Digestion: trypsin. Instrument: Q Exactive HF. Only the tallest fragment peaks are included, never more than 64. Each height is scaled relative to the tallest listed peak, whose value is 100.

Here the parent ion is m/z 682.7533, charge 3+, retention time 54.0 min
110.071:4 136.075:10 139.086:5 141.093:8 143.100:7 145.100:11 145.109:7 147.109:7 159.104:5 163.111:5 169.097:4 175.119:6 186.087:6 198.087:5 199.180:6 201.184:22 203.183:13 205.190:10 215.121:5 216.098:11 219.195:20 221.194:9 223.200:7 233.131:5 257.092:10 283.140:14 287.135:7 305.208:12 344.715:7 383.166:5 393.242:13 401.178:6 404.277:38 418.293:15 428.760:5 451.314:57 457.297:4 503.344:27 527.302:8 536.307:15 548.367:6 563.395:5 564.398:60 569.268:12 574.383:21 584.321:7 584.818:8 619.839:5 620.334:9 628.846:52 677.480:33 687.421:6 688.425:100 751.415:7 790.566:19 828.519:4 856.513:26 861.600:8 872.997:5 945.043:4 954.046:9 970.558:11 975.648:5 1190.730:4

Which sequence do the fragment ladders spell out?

Precursor m/z 682.7533, charge 3+, neutral mass 2045.238 Da.

Reading from the C-terminal end, the y series starts at water plus a proton (19.018):
y1 451.314: +432.296 = K(+304.21)
y2 564.398: +113.084 = L/I
y3 677.480: +113.082 = L/I
y4 790.566: +113.086 = L/I
y5 861.600: +71.034 = A
y6 975.648: +114.048 = N
y8 1190.730: +215.082 = a gap that could be N + T, or Q + S
Whole peptide (MH+) minus the last y ion: 855.52 = a stretch of undetermined residues

b fragments, read from the N-terminus, starting with one proton (1.007):
b1 404.277: +403.270 = V with the terminal +304.21
b2 503.344: +99.067 = V
b3 574.383: +71.039 = A
b4 688.425: +114.042 = N
b6 856.513: +168.088 = a gap that could be A + P
b7 970.558: +114.045 = N

Across the two ladders, b 970.558 to the complement of y 975.648: 101.05 = T

Sequence with mass gaps: (+304.21)-VVAN[168.088 Da]NTNALLLK(+304.21). L = Leu or Ile.

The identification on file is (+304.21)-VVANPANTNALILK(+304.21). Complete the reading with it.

The gap of 168.088 is PA, calculated 168.090.
Peptide mass: 2045.246 Da (calculated).

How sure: 99%
Ion assignments: 169.097: PA internal | 186.087: AN internal | 198.087: NT-H2O internal | 216.098: NT internal | 283.140: ANP internal | 287.135: ANT internal | 305.208: intact tag | 401.178: ANTN internal | 404.277: b1 | 451.314: y1 | 503.344: b2 | 564.398: y2 | 574.383: b3 | 677.480: y3 | 688.425: b4 | 790.566: y4 | 828.519: a6 | 856.513: b6 | 861.600: y5 | 970.558: b7 | 975.648: y6 | 1190.730: y8